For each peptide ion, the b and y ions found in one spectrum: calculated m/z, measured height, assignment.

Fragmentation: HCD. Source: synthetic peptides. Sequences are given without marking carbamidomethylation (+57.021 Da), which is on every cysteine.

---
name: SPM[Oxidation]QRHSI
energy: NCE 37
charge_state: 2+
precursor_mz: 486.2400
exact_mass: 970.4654
mz: [110.071, 132.102, 185.092, 219.134, 377.177, 442.724, 512.294, 640.353, 787.388]
intensity: [627, 828, 999, 479, 404, 524, 428, 672, 605]
ion: ["Imm-H", "y1", "b2", "y2", "b6++", "y7++", "y4", "y5", "y6"]

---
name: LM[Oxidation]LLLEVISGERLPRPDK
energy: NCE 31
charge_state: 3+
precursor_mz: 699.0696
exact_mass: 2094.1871
mz: [147.113, 180.100, 258.150, 261.127, 359.193, 374.211, 487.295, 534.301, 577.817, 634.359, 683.894, 748.415, 804.957, 861.499, 918.041, 991.559]
intensity: [48, 640, 15, 465, 11, 344, 59, 11, 32, 60, 157, 310, 619, 550, 999, 63]
ion: ["y1", "y3++", "y4++", "b2", "y3", "b3", "b4", "y9++", "y10++", "y11++", "y12++", "y13++", "y14++", "y15++", "y16++", "y17++"]

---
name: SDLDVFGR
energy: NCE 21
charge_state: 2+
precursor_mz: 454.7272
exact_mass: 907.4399
mz: [175.119, 203.066, 232.140, 239.642, 316.150, 353.698, 379.209, 411.211, 431.177, 478.277, 530.246, 593.304, 677.314, 706.388, 821.415]
intensity: [15, 406, 115, 4, 140, 219, 514, 11, 212, 494, 87, 999, 17, 677, 64]
ion: ["y1", "b2", "y2", "y4++", "b3", "y6++", "y3", "y7++", "b4", "y4", "b5", "y5", "b6", "y6", "y7"]

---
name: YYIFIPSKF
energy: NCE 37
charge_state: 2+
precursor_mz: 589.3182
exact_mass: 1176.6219
mz: [166.086, 294.181, 327.134, 381.213, 440.218, 478.266, 587.286, 591.350, 738.419, 851.503, 1014.566]
intensity: [15, 295, 442, 138, 91, 999, 11, 134, 53, 52, 11]
ion: ["y1", "y2", "b2", "y3", "b3", "y4", "b4", "y5", "y6", "y7", "y8"]

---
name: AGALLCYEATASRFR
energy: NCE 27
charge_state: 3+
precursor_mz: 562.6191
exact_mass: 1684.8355
mz: [129.066, 175.119, 200.103, 313.187, 369.206, 404.725, 426.271, 469.246, 550.778, 586.302, 630.793, 687.335, 737.405, 743.877, 779.396, 807.906]
intensity: [51, 8, 140, 104, 2, 25, 35, 32, 155, 4, 784, 999, 13, 316, 132, 144]
ion: ["b2", "y1", "b3", "b4", "y6++", "y7++", "b5", "y8++", "y9++", "b6", "y10++", "y11++", "y6", "y12++", "y13++", "y14++"]

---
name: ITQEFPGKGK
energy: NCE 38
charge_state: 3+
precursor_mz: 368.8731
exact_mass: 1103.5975
mz: [147.113, 204.134, 215.139, 243.655, 332.229, 389.251, 486.303, 633.372, 762.414]
intensity: [143, 410, 63, 114, 200, 355, 999, 161, 29]
ion: ["y1", "y2", "b2", "y5++", "y3", "y4", "y5", "y6", "y7"]

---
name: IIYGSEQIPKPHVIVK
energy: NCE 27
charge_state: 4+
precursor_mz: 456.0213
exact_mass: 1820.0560
mz: [147.113, 227.175, 246.181, 346.726, 359.265, 458.942, 459.300, 477.949, 515.842, 532.303, 569.998, 579.872, 644.393, 687.909, 692.445, 716.420, 791.393, 797.951, 820.540, 917.593, 1030.677]
intensity: [107, 293, 90, 47, 47, 32, 236, 67, 88, 541, 30, 100, 99, 317, 224, 999, 29, 147, 20, 299, 20]
ion: ["y1", "b2", "y2", "y6++", "y3", "y12+++", "y8++", "y13+++", "y9++", "y14+++", "y15+++", "y10++", "y11++", "y12++", "y6", "y13++", "b7", "y14++", "y7", "y8", "y9"]